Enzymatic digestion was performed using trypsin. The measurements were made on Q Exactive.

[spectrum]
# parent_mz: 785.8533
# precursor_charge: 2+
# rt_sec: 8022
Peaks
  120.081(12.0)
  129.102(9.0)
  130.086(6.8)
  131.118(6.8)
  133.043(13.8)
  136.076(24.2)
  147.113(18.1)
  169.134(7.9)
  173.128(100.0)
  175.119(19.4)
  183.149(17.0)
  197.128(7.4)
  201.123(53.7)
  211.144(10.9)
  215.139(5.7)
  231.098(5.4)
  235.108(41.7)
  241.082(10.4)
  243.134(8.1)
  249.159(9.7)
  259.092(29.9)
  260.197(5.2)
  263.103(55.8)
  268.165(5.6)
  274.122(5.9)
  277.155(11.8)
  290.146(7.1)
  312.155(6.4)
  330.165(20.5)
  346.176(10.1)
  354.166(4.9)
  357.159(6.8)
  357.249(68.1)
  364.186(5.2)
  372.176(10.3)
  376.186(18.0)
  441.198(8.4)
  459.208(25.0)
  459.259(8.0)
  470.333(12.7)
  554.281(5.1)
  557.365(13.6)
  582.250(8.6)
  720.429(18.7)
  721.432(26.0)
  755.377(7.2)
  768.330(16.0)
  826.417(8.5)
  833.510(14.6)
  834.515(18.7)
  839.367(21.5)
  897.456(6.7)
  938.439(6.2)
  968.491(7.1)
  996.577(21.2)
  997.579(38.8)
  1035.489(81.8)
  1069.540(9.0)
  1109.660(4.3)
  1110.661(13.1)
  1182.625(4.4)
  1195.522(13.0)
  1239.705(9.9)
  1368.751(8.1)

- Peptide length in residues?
  Residues: 12.

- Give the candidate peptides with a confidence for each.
  DFLC(cam)PVAWYEDR
Est. probability: 99%

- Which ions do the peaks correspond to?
  F immonium (120.081), C(cam) immonium (133.043), Y immonium (136.076), y1 (175.119), a2 (235.108), b2 (263.103), int. PVA (268.165), y2 (290.146), int. C(cam)PV (357.159), b3 (376.186), y4 (582.250), y5 (768.330), y6 (839.367), y7 (938.439), y8 (1035.489), y9 (1195.522)
Probable co-eluting peptide: MGGSSGALYSLFLTAAAGHVTEGR, 3+, precursor 785.06. Ions: y7 (755.377), y8 (826.417), y9 (897.456), y10 (968.491), y11 (1069.540), y12 (1182.625)